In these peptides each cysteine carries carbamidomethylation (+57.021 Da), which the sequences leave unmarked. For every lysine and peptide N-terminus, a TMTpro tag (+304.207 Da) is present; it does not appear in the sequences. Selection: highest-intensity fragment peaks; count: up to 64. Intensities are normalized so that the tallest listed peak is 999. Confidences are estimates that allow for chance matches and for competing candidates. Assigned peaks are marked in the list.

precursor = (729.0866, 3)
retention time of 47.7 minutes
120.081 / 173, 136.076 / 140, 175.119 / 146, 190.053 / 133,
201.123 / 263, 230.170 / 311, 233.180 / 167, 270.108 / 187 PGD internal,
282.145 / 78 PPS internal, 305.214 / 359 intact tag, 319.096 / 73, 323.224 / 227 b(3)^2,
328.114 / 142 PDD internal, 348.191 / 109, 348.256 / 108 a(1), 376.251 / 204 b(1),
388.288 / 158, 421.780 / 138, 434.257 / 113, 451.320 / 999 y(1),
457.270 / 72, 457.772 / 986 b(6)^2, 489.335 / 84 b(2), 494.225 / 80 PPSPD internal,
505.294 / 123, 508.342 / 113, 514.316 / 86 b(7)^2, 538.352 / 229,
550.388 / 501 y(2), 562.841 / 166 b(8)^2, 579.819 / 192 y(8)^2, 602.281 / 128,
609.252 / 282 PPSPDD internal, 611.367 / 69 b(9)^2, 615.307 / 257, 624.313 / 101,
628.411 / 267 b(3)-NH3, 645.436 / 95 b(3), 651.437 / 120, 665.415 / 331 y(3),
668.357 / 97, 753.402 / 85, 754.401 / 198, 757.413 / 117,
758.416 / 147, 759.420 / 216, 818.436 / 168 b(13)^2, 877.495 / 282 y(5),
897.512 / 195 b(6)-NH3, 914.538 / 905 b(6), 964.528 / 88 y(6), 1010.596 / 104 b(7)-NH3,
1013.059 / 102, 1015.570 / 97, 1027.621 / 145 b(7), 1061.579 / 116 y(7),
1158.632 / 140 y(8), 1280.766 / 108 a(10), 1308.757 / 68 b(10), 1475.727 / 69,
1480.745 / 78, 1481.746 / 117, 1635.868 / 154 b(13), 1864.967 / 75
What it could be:
1) ALRPGDLPPSPDDVK (near certain, 99%)
Mods: only the fixed ones
Elemental formula: C85[13C]14H163N21[15N]4O29
Precursor mass error: -0.9 ppm
Matched intensity: 64%
Observed mass: 2184.238 Da

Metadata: The sample derives from Rattus norvegicus. Sample conditions: material: whole brain. Proteins were proteolysed with trypsin. Peptides were fragmented with HCD and the spectra were recorded on Orbitrap Fusion.